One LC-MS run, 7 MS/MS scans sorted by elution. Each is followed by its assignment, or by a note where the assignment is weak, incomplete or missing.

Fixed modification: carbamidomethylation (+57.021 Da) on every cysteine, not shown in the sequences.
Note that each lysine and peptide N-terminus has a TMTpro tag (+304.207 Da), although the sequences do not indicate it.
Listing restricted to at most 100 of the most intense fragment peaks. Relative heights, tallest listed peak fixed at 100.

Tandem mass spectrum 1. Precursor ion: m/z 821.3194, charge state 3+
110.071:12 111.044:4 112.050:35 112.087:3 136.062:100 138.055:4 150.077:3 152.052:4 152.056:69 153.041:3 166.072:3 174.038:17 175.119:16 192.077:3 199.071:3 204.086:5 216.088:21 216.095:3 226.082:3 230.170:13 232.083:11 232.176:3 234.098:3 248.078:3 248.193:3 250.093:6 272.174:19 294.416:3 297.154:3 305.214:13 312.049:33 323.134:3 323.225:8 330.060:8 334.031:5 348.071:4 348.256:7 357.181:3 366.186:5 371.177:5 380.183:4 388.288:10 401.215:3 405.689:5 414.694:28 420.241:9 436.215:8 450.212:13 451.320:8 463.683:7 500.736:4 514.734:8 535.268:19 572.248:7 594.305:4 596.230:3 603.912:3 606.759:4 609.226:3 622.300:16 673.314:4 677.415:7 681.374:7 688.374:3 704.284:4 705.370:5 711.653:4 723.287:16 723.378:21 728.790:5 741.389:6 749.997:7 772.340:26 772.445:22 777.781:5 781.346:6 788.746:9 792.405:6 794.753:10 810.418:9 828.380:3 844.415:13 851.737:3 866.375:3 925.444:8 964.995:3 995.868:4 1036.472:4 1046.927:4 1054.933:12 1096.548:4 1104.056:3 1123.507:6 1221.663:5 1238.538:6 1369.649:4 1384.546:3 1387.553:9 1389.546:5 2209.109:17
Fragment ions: no ion series assigned
Best match: no reliable match

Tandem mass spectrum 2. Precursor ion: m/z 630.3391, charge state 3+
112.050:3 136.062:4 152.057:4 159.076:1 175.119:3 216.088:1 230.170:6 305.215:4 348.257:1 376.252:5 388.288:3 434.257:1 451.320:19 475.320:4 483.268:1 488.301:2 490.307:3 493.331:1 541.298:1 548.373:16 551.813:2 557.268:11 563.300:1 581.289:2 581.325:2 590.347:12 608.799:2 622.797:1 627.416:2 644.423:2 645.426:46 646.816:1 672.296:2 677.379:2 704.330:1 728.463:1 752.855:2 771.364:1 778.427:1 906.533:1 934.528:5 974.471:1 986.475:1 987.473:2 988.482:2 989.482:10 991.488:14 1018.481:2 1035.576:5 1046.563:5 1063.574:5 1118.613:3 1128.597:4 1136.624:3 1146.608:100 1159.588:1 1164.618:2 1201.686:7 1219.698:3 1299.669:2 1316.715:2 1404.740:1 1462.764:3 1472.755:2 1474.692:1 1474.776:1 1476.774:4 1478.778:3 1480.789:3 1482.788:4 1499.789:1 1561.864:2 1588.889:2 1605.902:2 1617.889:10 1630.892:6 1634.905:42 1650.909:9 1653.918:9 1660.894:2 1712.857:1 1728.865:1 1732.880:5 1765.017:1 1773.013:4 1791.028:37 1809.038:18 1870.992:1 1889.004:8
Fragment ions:
451.320: y1
548.373: y2
645.426: y3
1299.669: y8
376.252: b1
475.320: b2
590.347: b3
677.379: b4
622.797: b8^2
627.416: y3-H2O
728.463: y4-H2O
1201.686: y8-H3PO4
1316.715: y9-H3PO4
1146.608: b8-H3PO4
348.257: a1
1889.004: precursor
305.215: intact tag
Best match: AVN(deam)ST(ph)RETPPK
Probability: 0.50
Could also be: nothing close

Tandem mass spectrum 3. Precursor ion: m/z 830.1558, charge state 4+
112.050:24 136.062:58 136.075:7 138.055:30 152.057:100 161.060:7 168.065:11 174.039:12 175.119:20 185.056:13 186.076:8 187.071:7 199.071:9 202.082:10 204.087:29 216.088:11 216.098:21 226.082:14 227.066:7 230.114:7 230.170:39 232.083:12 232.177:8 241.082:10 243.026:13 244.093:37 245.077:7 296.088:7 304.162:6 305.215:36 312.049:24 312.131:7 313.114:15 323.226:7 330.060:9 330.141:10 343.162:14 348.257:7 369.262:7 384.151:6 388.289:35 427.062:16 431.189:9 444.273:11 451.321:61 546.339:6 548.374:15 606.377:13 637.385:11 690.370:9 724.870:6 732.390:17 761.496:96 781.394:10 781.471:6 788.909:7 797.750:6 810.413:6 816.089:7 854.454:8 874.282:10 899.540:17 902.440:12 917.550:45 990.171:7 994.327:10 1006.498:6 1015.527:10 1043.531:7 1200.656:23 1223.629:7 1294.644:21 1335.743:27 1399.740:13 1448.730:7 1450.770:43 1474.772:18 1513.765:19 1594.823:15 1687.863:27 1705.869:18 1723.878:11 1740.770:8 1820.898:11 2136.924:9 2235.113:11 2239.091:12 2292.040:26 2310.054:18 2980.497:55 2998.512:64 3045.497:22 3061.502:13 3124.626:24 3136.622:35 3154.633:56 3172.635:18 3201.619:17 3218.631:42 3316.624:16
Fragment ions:
451.321: y1
761.496: y4
1015.527: y6
369.262: b1^2
1399.740: b7
917.550: y6-H3PO4
1448.730: y11-H3PO4
724.870: y11-H3PO4^2
1705.869: y14-H3PO4
1820.898: y15-H3PO4
1335.743: b7-CH4SO
1450.770: b8-CH4SO
1594.823: b10-CH4SO
2239.091: b16-CH4SO
305.215: intact tag
Best match: KAM(ox)AEEDN(deam)GSIGEETDS(ph)SPGRK
Probability: 0.85
Could also be: nothing close
Order not shown by the fragments: A2-D7, N8-D16, S17-S18, P19-R21

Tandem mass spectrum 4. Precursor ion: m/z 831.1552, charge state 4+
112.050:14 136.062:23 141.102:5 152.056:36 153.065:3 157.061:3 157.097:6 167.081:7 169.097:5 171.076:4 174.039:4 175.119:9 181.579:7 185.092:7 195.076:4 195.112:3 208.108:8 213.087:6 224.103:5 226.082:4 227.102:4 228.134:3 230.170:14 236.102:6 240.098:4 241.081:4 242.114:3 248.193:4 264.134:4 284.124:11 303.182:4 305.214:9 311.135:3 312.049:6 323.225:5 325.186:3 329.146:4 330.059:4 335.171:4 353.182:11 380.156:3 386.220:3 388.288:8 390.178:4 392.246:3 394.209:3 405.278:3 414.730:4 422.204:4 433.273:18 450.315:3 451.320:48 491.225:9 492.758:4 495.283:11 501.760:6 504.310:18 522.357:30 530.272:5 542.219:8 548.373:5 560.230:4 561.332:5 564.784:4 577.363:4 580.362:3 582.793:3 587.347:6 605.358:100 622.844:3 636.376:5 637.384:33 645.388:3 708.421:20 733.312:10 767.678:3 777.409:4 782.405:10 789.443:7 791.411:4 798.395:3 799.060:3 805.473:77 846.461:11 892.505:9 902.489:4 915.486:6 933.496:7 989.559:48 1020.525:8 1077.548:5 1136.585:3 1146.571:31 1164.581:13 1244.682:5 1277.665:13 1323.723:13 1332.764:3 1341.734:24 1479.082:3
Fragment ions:
451.320: y1
522.357: y2
637.384: y3
708.421: y4
805.473: y5
892.505: y6
989.559: y7
495.283: y7^2
1244.682: y10
622.844: y10^2
1341.734: y11
433.273: b1
504.310: b2
605.358: b3
789.443: b5
846.461: b6
933.496: b7
1020.525: b8
1077.548: b9
1164.581: b10
1277.665: b11
1323.723: y11-H2O
587.347: b3-H2O
915.486: b7-H2O
1146.571: b10-H2O
405.278: a1
577.363: a3
1136.585: a10
141.102: internal PA-CO
157.097: internal PS-CO
167.081: internal PS-H2O
169.097: internal PA
185.092: internal PS
195.112: internal PP
224.103: internal PSG-H2O
242.114: internal PSG
284.124: internal PAD
329.146: internal PSGS
353.182: internal PPGT
305.214: intact tag
Best match: QATPSGSSGSLSTSSSSS(ph)PPGTPSPADAK
Probability: 0.50
Could also be: QATPSGSSGSLSTSSSS(ph)SPPGTPSPADAK, 0.15; QATPSGSSGSLSTSSS(ph)SSPPGTPSPADAK, 0.10; QATPSGSSGSLSTSS(ph)SSSPPGTPSPADAK, 0.10

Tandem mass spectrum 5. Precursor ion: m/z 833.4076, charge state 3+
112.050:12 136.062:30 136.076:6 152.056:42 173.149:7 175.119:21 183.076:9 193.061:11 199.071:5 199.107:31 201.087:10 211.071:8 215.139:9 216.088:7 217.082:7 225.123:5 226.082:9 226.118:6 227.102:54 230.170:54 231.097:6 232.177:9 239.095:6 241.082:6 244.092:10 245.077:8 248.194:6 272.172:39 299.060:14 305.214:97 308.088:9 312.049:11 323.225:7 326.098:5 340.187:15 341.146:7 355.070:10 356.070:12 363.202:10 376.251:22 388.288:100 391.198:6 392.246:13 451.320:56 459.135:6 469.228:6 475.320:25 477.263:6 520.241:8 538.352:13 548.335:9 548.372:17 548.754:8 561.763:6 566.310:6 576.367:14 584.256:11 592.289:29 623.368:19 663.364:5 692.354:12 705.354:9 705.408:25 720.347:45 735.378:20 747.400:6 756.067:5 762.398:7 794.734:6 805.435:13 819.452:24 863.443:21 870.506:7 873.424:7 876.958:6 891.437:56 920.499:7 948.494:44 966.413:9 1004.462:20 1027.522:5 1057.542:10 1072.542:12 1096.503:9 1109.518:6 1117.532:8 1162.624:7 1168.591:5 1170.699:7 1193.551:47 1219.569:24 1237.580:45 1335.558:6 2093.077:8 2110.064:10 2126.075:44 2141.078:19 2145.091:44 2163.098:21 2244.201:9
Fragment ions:
175.119: y1
272.172: y2
1335.558: y11
376.251: b1
475.320: b2
576.367: b3
705.408: b4
819.452: b5
948.494: b6
1162.624: b8
1237.580: y11-H3PO4
548.372: a3
920.499: a6
305.214: intact tag
Best match: AVTENELTPPQDETQTS(ph)PR picked at isotope +1
Probability: 0.55
Could also be: AVTENELTPPQDET(ph)QTSPR picked at isotope +1, 0.10; AVTENELTPPQDETQT(ph)SPR picked at isotope +1, 0.05

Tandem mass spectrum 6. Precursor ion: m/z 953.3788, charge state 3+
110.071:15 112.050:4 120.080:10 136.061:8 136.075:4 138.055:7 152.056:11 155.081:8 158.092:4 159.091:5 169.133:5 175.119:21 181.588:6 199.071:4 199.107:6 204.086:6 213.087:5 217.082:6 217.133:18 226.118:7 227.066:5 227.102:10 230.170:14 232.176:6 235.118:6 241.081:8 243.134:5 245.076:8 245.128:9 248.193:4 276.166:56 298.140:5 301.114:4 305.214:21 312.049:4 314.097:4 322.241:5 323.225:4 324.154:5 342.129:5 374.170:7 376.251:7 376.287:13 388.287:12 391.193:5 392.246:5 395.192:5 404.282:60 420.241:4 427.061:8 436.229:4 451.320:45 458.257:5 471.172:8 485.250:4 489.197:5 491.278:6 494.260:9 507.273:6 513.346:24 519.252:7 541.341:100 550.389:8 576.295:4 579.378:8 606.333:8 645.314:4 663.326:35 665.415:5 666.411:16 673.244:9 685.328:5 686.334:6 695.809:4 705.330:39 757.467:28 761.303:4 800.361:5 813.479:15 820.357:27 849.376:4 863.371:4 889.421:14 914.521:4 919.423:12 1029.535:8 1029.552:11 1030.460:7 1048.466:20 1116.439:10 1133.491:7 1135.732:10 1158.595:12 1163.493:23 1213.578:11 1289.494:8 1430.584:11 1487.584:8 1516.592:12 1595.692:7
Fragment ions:
175.119: y1
276.166: y2
391.193: y3
519.252: y4
705.330: y5
820.357: y6
919.423: y7
1048.466: y8
1163.493: y9
404.282: b1
541.341: b2
1029.535: b6
158.092: y1-NH3
374.170: y3-NH3
1030.460: y8-H2O
1213.578: b8-H3PO4
376.287: a1
513.346: a2
199.071: internal SE-H2O
217.082: internal SE
217.133: internal PF-CO
227.066: internal ED-H2O
235.118: internal HP
245.076: internal ED
245.128: internal PF
489.197: internal PFED
110.071: H immonium
120.080: F immonium
159.091: W immonium
305.214: intact tag
Best match: VHPFEDS(ph)DS(ph)SEDEVDWQDTR picked at isotope +1
Probability: 0.35
Could also be: VHPFEDS(ph)DSS(ph)EDEVDWQDTR picked at isotope +1, 0.35; VHPFEDSDS(ph)S(ph)EDEVDWQDTR picked at isotope +1, 0.25

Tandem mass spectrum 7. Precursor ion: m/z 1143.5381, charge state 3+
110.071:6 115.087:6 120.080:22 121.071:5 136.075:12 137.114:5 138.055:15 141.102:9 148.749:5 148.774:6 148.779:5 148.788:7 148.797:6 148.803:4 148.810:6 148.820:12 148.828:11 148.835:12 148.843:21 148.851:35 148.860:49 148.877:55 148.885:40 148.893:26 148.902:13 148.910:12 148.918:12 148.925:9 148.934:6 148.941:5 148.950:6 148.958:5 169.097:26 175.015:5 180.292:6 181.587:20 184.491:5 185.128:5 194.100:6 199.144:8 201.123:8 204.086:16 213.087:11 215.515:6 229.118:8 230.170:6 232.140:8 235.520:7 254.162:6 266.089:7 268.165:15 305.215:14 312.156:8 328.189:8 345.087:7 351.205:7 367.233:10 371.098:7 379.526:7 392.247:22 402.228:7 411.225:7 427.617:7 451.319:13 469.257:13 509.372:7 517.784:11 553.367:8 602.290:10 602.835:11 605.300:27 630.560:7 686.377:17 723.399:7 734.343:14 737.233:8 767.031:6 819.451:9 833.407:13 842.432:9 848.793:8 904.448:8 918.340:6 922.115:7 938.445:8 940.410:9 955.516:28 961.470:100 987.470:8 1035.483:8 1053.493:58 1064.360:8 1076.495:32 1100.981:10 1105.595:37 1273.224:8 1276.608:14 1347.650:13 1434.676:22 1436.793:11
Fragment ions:
232.140: y2
605.300: y7
734.343: y8
833.407: y9
904.448: y10
961.470: y11
1076.495: y12
1276.608: y14
1347.650: y15
1434.676: y16
392.247: b1
686.377: b4-H3PO4
940.410: b6-H3PO4
1053.493: b7-H3PO4
268.165: internal PAV
328.189: internal VVE
367.233: internal PAVV
120.080: F immonium
305.215: intact tag
Best match: SPS(ph)QS(ph)SLPAVVVETFSATVN(deam)GAVEGSAGTGR picked at isotope +1
Probability: 0.90
Could also be: nothing close
Order not shown by the fragments: P2-F15, T18-V19, G25-T29, G30-R31

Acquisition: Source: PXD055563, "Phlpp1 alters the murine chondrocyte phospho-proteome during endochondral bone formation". The sample material stems from Mus musculus. Cell lysis in SDS/TEAB, S-trap trypsin digestion, TMTpro labelling, basic pH fractionation into 12 concatenated fractions; part analysed as total proteome, rest Fe-NTA phosphopeptide enriched; nanoLC C18 120 min gradient, Orbitrap Eclipse DDA. Sample conditions: material: chondrocytes; extract: phosphopeptide enriched (Fe-NTA); fraction: 06. The sample was digested using trypsin.